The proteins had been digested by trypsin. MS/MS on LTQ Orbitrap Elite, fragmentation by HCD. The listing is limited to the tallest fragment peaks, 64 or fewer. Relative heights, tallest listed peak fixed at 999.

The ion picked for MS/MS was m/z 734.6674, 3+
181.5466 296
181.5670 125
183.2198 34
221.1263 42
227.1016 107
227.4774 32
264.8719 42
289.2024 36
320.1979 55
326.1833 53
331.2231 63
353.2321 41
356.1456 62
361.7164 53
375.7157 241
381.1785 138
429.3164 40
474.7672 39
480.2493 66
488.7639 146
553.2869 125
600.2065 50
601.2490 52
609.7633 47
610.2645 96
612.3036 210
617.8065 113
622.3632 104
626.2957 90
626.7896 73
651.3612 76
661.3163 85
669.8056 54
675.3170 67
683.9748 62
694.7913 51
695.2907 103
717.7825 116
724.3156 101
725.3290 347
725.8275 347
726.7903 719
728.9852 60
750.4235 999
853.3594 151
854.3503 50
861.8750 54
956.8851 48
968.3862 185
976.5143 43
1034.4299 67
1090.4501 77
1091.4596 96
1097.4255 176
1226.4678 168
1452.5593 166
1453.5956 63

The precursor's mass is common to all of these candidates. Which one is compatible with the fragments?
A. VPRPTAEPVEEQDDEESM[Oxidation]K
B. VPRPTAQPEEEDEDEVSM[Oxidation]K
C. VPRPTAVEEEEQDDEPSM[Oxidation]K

B, that is, VPRPTAQPEEEDEDEVSM[Oxidation]K. Matching b and y ions: 3 for A, 19 for B and 3 for C.

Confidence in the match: 99%
Peak identities: 227.1016 internal PE, 353.2321 b3, 356.1456 internal PEE, 375.7157 b7^2, 381.1785 y3, 480.2493 y4, 488.7639 b9^2, 553.2869 b10^2, 617.8065 b11^2, 622.3632 b6, 675.3170 b12^2, 694.7913 y12-CH4SO^2, 717.7825 y12-H2O^2, 724.3156 y6, 726.7903 y12^2, 728.9852 p-NH3^3, 750.4235 b7, 853.3594 y7, 861.8750 b15^2, 968.3862 y8, 976.5143 b9, 1097.4255 y9, 1226.4678 y10, 1452.5593 y12